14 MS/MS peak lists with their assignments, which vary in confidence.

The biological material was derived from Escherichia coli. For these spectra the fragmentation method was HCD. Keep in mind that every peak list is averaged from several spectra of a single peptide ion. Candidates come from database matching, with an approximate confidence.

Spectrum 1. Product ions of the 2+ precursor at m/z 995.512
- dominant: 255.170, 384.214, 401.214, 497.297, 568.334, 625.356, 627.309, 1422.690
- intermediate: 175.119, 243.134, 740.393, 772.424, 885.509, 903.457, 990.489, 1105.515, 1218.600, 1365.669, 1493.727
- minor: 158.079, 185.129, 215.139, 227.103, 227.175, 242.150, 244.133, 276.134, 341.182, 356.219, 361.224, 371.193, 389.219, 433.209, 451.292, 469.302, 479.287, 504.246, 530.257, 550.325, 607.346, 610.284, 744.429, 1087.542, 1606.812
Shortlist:
1) (+27.99)-ILELAGFLDSYIPEPER (prob. 99%)
Mods: formylation on the N-terminus; Matched intensity: 98%; Residues the ladder does not order: I1-L2, P15-E16
Annotated peaks: 175.119 [y(1)], 185.129 [internal LA], 215.139 [internal LE-CO], 227.103 [internal PE], 227.175 [a(2)], 242.150 [internal LAG], 243.134 [internal LE], 244.133 [internal LE M+1], 255.170 [b(2)], 276.134 [internal AGF], 356.219 [a(3)], 371.193 [internal ELAG], 384.214 [b(3)], 389.219 [internal LAGF], 401.214 [y(3)], 433.209 [internal GFLD], 469.302 [a(4)], 479.287 [b(4)-H2O], 497.297 [b(4)], 530.257 [y(4)], 550.325 [b(5)-H2O], 568.334 [b(5)], 607.346 [b(6)-H2O], 610.284 [y(5)-NH3], 625.356 [b(6)], 627.309 [y(5)], 740.393 [y(6)], 744.429 [a(7)], 772.424 [b(7)], 885.509 [b(8)], 903.457 [y(7)], 990.489 [y(8)], 1105.515 [y(9)], 1218.600 [y(10)], 1365.669 [y(11)], 1422.690 [y(12)], 1493.727 [y(13)], 1606.812 [y(14)]

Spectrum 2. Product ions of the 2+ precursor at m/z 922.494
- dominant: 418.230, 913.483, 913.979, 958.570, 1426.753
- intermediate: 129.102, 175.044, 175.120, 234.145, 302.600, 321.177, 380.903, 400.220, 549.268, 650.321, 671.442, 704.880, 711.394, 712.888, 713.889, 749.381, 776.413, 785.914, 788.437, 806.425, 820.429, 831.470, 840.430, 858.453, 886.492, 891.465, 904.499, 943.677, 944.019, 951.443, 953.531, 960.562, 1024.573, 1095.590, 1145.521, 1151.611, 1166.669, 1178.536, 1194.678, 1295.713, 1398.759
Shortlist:
1) IRNGQAANKAAVTMPSSK (prob. 99%)
Mods: none; Matched intensity: 66%; From protein: Small ribosomal subunit protein uS8 (rpsH, P0A7W7); Residues the ladder does not order: I1-A7, N8-K9, S17-K18
Annotated peaks: 129.102 [y(1)-H2O], 234.145 [y(2)], 321.177 [y(3)], 400.220 [y(4)-H2O], 418.230 [y(4)], 549.268 [y(5)], 650.321 [y(6)], 704.880 [b(14)-H2O^2+], 711.394 [b(7)], 713.889 [b(14)^2+], 749.381 [y(7)], 820.429 [y(8)], 840.430 [b(17)-H2O^2+], 891.465 [y(9)], 913.483 [parent-H2O^2+], 913.979 [parent-NH3^2+], 953.531 [b(9)], 1024.573 [b(10)], 1095.590 [b(11)], 1166.669 [a(12)], 1194.678 [b(12)], 1295.713 [b(13)], 1398.759 [a(14)], 1426.753 [b(14)]

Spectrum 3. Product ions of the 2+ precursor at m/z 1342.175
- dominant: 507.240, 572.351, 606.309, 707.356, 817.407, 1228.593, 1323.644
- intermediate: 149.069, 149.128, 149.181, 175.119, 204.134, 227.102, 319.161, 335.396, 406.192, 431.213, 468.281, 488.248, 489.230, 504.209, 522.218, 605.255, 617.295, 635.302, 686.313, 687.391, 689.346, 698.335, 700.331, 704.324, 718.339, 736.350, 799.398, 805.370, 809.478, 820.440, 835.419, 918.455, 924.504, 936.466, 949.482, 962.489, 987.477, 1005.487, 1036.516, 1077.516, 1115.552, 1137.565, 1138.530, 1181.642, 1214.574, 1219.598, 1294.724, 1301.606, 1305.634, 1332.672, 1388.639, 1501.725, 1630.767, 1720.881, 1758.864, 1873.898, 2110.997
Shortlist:
1) ILPELKDDKEISSHDSSTN(+0.98)GLIN(+0.98)R (prob. 90%)
Mods: deamidation on N19 and deamidation on N23; Matched intensity: 8%; From protein: Glucose-6-phosphate isomerase (pgi, P0A6T1); Residues the ladder does not order: I1-D7, K9-E10, S12-D15, S16-N19, G20-N23
Annotated peaks: 175.119 [y(1)], 686.313 [y(13)-H2O^2+], 809.478 [b(7)], 924.504 [b(8)], 1181.642 [b(10)], 1294.724 [b(11)], 1720.881 [b(15)], 2110.997 [b(19)]

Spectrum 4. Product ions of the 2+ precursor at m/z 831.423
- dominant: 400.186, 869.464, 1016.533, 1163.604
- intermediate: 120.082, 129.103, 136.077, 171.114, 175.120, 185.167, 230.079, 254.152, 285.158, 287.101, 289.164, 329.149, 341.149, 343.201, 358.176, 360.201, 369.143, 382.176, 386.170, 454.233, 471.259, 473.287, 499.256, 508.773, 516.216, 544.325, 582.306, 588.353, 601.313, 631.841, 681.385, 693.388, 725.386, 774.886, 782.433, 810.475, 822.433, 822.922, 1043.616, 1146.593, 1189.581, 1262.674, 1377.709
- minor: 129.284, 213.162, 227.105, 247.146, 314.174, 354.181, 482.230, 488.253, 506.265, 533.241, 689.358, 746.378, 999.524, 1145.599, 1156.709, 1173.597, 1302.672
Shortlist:
1) IGNDVFFSTHALANR (prob. 99%)
Mods: none; Matched intensity: 72%; Residues the ladder does not order: none
Annotated peaks: 120.082 [imm(F)], 171.114 [b(2)], 175.120 [y(1)], 230.079 [internal ND], 247.146 [internal VF], 285.158 [b(3)], 287.101 [internal GND], 289.164 [y(2)], 329.149 [internal NDV], 360.201 [y(3)], 382.176 [b(4)-H2O], 386.170 [internal GNDV], 400.186 [b(4)], 471.259 [a(5)], 473.287 [y(4)], 482.230 [b(5)-NH3], 499.256 [b(5)], 508.773 [y(9)^2+], 544.325 [y(5)], 582.306 [y(10)^2+], 631.841 [y(11)^2+], 681.385 [y(6)], 689.358 [y(12)^2+], 746.378 [y(13)^2+], 774.886 [y(14)^2+], 782.433 [y(7)], 822.922 [parent-NH3^2+], 869.464 [y(8)], 1016.533 [y(9)], 1145.599 [y(10)-H2O], 1163.604 [y(10)], 1189.581 [b(11)], 1262.674 [y(11)], 1377.709 [y(12)]

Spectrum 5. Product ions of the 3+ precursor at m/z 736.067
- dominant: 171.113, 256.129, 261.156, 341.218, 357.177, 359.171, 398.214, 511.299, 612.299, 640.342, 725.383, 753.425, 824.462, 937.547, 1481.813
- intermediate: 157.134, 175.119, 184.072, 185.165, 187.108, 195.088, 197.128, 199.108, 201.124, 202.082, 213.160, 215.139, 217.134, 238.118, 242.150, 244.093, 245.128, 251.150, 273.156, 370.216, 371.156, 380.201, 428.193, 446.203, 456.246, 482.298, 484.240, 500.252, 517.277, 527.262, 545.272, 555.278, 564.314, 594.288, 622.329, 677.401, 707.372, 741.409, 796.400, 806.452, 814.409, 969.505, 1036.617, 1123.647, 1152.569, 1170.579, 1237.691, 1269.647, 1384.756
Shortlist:
1) IGADPTGLPFNSVIALELHGGK (prob. 99%)
Mods: none; Matched intensity: 85%; From protein: Glutaminase 1 (glsA1, P77454); Residues the ladder does not order: I1-G2, P5-T6, G20-K22
Annotated peaks: 171.113 [b(2)], 184.072 [internal NS-H2O], 185.165 [internal VI-CO], 187.108 [y(2)-NH3], 195.088 [internal HG], 199.108 [internal PT], 202.082 [internal NS], 213.160 [internal VI], 217.134 [internal PF-CO], 238.118 [internal PTG-H2O], 242.150 [b(3)], 244.093 [internal GAD], 245.128 [internal PF], 251.150 [internal LH], 256.129 [internal PTG], 261.156 [y(3)], 357.177 [b(4)], 359.171 [internal PFN], 371.156 [internal DPTG], 380.201 [y(4)-H2O], 398.214 [y(4)], 446.203 [internal PFNS], 511.299 [y(5)], 545.272 [internal PFNSV], 555.278 [b(6)], 594.288 [b(7)-H2O], 612.299 [b(7)], 622.329 [y(6)-H2O], 640.342 [y(6)], 707.372 [b(8)-H2O], 725.383 [b(8)], 741.409 [y(14)^2+], 753.425 [y(7)], 806.452 [y(8)-H2O], 824.462 [y(8)], 937.547 [y(9)], 969.505 [b(10)], 1036.617 [y(10)], 1123.647 [y(11)], 1152.569 [b(12)-H2O], 1170.579 [b(12)], 1237.691 [y(12)], 1269.647 [b(13)], 1384.756 [y(13)], 1481.813 [y(14)]

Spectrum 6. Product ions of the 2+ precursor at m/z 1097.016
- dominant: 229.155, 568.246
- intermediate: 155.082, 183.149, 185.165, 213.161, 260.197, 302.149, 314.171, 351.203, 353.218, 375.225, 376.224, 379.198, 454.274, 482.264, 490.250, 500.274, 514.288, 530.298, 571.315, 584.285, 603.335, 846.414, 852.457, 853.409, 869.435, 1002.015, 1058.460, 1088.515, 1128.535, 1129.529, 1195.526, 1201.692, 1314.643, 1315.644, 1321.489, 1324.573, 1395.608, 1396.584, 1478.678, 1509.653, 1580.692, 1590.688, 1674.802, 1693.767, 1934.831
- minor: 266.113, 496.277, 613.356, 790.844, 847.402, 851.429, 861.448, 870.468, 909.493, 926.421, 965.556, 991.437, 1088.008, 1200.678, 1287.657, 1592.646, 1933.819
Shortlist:
1) KFEN(+0.98)PVYWGVDLSSEHER (prob. 60%)
2) anything else (prob. 40%)
Annotated peaks: 861.448 [b(7)-H2O], 1088.008 [parent-H2O^2+], 1088.515 [parent-NH3^2+], 1128.535 [y(10)], 1129.529 [y(10) M+1], 1314.643 [y(11)], 1315.644 [y(11) M+1]

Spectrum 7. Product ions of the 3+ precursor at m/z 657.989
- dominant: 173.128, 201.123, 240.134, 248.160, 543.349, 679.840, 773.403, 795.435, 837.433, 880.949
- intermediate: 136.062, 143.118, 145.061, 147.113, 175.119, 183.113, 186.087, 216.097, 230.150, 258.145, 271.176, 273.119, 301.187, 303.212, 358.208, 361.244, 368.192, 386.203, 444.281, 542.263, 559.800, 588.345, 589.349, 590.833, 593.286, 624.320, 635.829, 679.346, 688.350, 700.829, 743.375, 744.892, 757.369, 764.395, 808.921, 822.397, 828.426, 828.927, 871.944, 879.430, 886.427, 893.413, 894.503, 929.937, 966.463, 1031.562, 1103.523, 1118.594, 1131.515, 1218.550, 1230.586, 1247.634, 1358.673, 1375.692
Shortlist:
1) ISGAGIQESHVHDVT(+79.97)ITK (prob. 98%)
Mods: phosphorylation on T15; Matched intensity: 73%; From protein: Inosine-5'-monophosphate dehydrogenase (guaB, P0ADG7); Residues the ladder does not order: I6-V11, H12-V14
Annotated peaks: 145.061 [internal SG], 147.113 [y(1)], 173.128 [a(2)], 183.113 [b(2)-H2O], 186.087 [internal GAG], 201.123 [b(2)], 216.097 [internal SGA], 230.150 [a(3)], 240.134 [b(3)-H2O], 248.160 [y(2)], 258.145 [b(3)], 273.119 [internal SGAG], 358.208 [a(5)], 361.244 [y(3)], 368.192 [b(5)-H2O], 386.203 [b(5)], 444.281 [y(4)-H3PO4], 542.263 [y(4)], 543.349 [y(5)-H3PO4], 559.800 [y(10)-H3PO4^2+], 688.350 [y(12)-H3PO4^2+], 744.892 [y(13)-H3PO4^2+], 757.369 [b(15)-H3PO4^2+], 773.403 [y(14)-H3PO4^2+], 795.435 [y(7)-H3PO4], 808.921 [y(15)-H3PO4^2+], 822.397 [y(14)^2+], 837.433 [y(16)-H3PO4^2+], 880.949 [y(17)-H3PO4^2+], 886.427 [y(16)^2+], 893.413 [y(7)], 894.503 [y(8)-H3PO4], 929.937 [y(17)^2+], 1031.562 [y(9)-H3PO4], 1118.594 [y(10)-H3PO4], 1247.634 [y(11)-H3PO4], 1375.692 [y(12)-H3PO4]

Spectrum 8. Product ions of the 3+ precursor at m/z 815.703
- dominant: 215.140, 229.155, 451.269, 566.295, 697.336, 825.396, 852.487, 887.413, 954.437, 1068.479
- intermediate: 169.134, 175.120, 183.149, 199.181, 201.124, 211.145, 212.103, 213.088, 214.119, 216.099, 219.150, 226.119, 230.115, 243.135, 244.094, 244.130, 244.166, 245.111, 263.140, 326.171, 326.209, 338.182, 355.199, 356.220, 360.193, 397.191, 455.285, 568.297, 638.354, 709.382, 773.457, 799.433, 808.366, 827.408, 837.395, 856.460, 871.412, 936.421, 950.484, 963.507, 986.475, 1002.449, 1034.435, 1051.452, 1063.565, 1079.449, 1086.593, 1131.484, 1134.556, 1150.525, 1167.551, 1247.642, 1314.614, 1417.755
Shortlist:
1) IDLLDDEGMEFVNEQMDIYR (prob. 99%)
Mods: none; Matched intensity: 44%; Residues the ladder does not order: I1-L4, D5-G8
Annotated peaks: 175.120 [y(1)], 201.124 [a(2)], 214.119 [internal VN], 216.099 [internal NE-CO], 244.094 [internal NE], 338.182 [y(2)], 451.269 [y(3)], 455.285 [b(4)], 566.295 [y(4)], 697.336 [y(5)], 808.366 [y(6)-NH3], 825.396 [y(6)], 871.412 [b(8)], 936.421 [y(7)-H2O], 954.437 [y(7)], 1002.449 [b(9)], 1051.452 [y(8)-NH3], 1068.479 [y(8)], 1131.484 [b(10)], 1150.525 [y(9)-NH3], 1167.551 [y(9)], 1314.614 [y(10)]

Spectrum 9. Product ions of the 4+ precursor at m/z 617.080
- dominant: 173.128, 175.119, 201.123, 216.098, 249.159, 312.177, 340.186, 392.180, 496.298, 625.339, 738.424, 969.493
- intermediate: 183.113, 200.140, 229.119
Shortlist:
1) ISQVVSVGTHDILFC(+57.02)AIEAIHR (prob. 90%)
Mods: carbamidomethylation on C15; Matched intensity: 77%; From protein: FMN reductase (NADH) RutF (rutF, P75893); Residues the ladder does not order: I1-S2, Q3-F14, C15-A16, A19-I20
Annotated peaks: 173.128 [a(2)], 175.119 [y(1)], 183.113 [b(2)-H2O], 201.123 [b(2)], 216.098 [internal SQ], 229.119 [internal DI], 312.177 [y(2)], 496.298 [y(4)], 625.339 [y(5)], 738.424 [y(6)], 969.493 [y(8)]

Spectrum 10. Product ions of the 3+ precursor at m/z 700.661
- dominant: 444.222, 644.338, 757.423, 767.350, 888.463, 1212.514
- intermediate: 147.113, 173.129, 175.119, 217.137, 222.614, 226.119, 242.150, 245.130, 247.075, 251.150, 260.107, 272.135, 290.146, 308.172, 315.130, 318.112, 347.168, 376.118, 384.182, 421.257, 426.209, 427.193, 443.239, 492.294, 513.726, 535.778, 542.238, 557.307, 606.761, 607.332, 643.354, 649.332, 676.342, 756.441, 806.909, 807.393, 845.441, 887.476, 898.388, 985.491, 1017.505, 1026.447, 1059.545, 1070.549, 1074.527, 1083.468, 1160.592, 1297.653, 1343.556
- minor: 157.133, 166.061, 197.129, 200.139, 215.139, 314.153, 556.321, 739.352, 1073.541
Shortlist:
1) IHGLADC(+57.02)MQGEMISLPGN(+0.98)R (prob. 99%)
Mods: carbamidomethylation on C7 and deamidation on N18; Matched intensity: 76%; From protein: ATP synthase subunit alpha (atpA, P0ABB0); Residues the ladder does not order: I1-H2, D6-C7
Annotated peaks: 175.119 [y(1)], 217.137 [internal MI-CO], 222.614 [y(4)^2+], 242.150 [internal GLA], 245.130 [internal MI], 251.150 [b(2)], 260.107 [internal MQ], 272.135 [y(2)-H2O], 290.146 [y(2)], 308.172 [b(3)], 315.130 [internal QGE], 318.112 [internal GEM], 347.168 [y(3)], 384.182 [b(7)^2+], 421.257 [b(4)], 426.209 [y(4)-H2O], 427.193 [y(4)-NH3], 444.222 [y(4)], 492.294 [b(5)], 513.726 [b(9)^2+], 542.238 [b(10)^2+], 557.307 [y(5)], 606.761 [b(11)^2+], 644.338 [y(6)], 739.352 [a(7)], 757.423 [y(7)], 767.350 [b(7)], 888.463 [y(8)], 898.388 [b(8)], 1017.505 [y(9)], 1026.447 [b(9)], 1074.527 [y(10)], 1083.468 [b(10)], 1212.514 [b(11)], 1343.556 [b(12)]

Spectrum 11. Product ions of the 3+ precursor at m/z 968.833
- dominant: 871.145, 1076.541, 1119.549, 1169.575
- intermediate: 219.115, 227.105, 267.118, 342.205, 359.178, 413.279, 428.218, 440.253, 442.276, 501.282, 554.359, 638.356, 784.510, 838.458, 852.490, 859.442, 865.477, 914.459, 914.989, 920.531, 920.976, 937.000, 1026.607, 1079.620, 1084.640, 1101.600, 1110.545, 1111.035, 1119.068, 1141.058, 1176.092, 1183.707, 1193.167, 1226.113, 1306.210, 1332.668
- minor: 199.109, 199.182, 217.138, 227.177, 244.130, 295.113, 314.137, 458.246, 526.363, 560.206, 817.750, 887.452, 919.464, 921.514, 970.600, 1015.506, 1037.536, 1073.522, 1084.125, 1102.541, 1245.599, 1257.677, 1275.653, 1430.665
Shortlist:
1) ILDVLIPPAKNNWGQTEQQQ(+0.98)EPSAAR (prob. 35%)
2) ILDVLIPPAKNNWGQTEQQ(+0.98)QEPSAAR (prob. 35%)
3) ILDVLIPPAKN(+0.98)NWGQTEQQQEPSAAR (prob. 5%)
4) ILDVLIPPAKNN(+0.98)WGQTEQQQEPSAAR (prob. 5%)
5) anything else (prob. 20%)
From protein: ATP-dependent protease ATPase subunit HslU (hslU, P0A6H5)
Annotated peaks, assuming the first: 199.182 [a(2)], 227.177 [b(2)], 314.137 [internal EPS], 342.205 [b(3)], 501.282 [y(5)], 526.363 [a(5)], 554.359 [b(5)], 887.452 [y(8)], 937.000 [b(17)-NH3^2+], 1015.506 [y(9)], 1110.545 [y(20)-H2O^2+], 1111.035 [y(20)-NH3^2+], 1119.549 [y(20)^2+], 1176.092 [y(21)^2+], 1245.599 [y(11)], 1430.665 [y(13)]

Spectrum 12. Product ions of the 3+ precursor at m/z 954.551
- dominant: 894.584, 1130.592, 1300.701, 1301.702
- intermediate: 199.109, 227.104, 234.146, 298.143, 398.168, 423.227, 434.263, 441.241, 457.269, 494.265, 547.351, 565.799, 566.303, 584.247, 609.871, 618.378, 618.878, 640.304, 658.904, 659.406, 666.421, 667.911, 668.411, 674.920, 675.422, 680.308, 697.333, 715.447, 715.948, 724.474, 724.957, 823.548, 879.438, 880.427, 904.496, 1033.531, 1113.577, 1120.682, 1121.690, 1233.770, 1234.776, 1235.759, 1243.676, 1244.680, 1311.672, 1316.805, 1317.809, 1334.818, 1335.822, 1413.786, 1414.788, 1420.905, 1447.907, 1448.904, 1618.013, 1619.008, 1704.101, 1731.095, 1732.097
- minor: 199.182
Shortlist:
1) IRELLVVAPELTIIGLPEGN(+0.98)WITVSK (prob. 99%)
Mods: deamidation on N20; Matched intensity: 57%; From protein: Peptidase E (pepE, P0A7C6); Residues the ladder does not order: I1-V6, P9-E10, P17-W21, T23-V24, S25-K26
Annotated peaks: 199.109 [internal PE-CO], 227.104 [internal PE], 234.146 [y(2)], 298.143 [internal APE], 434.263 [y(4)], 441.241 [internal PELT], 457.269 [internal ELTI], 547.351 [y(5)], 566.303 [y(10)^2+], 658.904 [b(12)-H2O^2+], 659.406 [b(12)-NH3^2+], 667.911 [b(12)^2+], 715.447 [b(13)-H2O^2+], 715.948 [b(13)-NH3^2+], 724.474 [b(6)], 823.548 [b(7)], 894.584 [b(8)], 1113.577 [y(10)-H2O], 1120.682 [b(10)], 1121.690 [b(10) M+1], 1233.770 [b(11)], 1234.776 [b(11) M+1], 1235.759 [b(11) M+2], 1244.680 [y(11)], 1301.702 [y(12)], 1316.805 [b(12)-H2O], 1317.809 [b(12)-NH3], 1334.818 [b(12)], 1335.822 [b(12) M+1], 1414.788 [y(13)], 1447.907 [b(13)], 1448.904 [b(13) M+1], 1618.013 [b(15)], 1619.008 [b(15) M+1], 1731.095 [b(16)], 1732.097 [b(16) M+1]

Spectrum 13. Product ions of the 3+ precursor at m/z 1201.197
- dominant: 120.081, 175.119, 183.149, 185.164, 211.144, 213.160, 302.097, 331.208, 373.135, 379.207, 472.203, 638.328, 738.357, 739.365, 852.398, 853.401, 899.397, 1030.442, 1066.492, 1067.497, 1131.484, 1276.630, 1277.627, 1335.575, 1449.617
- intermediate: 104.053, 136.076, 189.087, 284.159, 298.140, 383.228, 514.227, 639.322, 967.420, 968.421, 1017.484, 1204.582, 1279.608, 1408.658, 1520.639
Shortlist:
1) IVSTIEDMQWMVDTVN(+0.98)SMANGFTMC(+57.02)TGSYGVR (prob. 85%)
2) anything else (prob. 15%)
Mods: deamidation on N16 and carbamidomethylation on C25; Matched intensity: 49%; From protein: Mannonate dehydratase (uxuA, P24215); Residues the ladder does not order: I1-V2, S3-Q9, W10-M18, G21-F22, G27-Y29, G30-V31
Annotated peaks: 104.053 [imm(M)], 120.081 [imm(F)], 136.076 [imm(Y)], 175.119 [y(1)], 185.164 [a(2)], 189.087 [internal ST], 213.160 [b(2)], 331.208 [y(3)], 383.228 [b(4)-H2O], 638.328 [y(6)], 639.322 [y(6) M+1], 739.365 [y(7)], 899.397 [y(8)], 968.421 [y(18)-NH3^2+], 1017.484 [b(9)], 1030.442 [y(9)], 1131.484 [y(10)], 1335.575 [y(12)], 1449.617 [y(13)], 1520.639 [y(14)]

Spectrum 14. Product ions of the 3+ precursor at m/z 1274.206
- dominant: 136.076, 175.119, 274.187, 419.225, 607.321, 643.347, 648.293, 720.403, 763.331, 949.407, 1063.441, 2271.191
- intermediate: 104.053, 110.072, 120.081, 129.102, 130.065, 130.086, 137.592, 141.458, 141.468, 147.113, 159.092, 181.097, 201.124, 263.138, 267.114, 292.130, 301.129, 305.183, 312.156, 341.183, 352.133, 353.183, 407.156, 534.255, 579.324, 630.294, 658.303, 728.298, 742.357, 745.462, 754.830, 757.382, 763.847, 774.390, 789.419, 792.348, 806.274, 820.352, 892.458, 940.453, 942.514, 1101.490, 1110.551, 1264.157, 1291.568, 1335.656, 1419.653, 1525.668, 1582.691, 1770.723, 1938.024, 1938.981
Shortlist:
1) ILDHGAISMGDN(+0.98)WDMMYVGMYQDINWDNDNGTK (prob. 99%)
Mods: deamidation on N12; Matched intensity: 63%; From protein: Maltoporin (lamB, P02943); Residues the ladder does not order: I1-A6, S8-D11, N12-D14, M15-V18, G19-M20, D23-I24, G31-T32
Annotated peaks: 104.053 [imm(M)], 110.072 [imm(H)], 129.102 [y(1)-H2O], 130.086 [y(1)-NH3], 136.076 [imm(Y)], 147.113 [y(1)], 159.092 [imm(W)], 201.124 [internal IS], 263.138 [internal YV], 292.130 [internal YQ], 301.129 [internal NW], 305.183 [y(3)], 352.133 [internal GMY], 407.156 [internal YQD], 419.225 [y(4)], 534.255 [y(5)], 579.324 [a(6)], 607.321 [b(6)], 630.294 [y(6)-H2O], 648.293 [y(6)], 720.403 [b(7)], 754.830 [b(14)-H2O^2+], 763.331 [y(7)], 763.847 [b(14)^2+], 789.419 [b(8)-H2O], 820.352 [b(15)-H2O^2+], 949.407 [y(8)], 1063.441 [y(9)], 1110.551 [b(11)], 1291.568 [y(11)], 1419.653 [y(12)], 1582.691 [y(13)], 1770.723 [y(15)]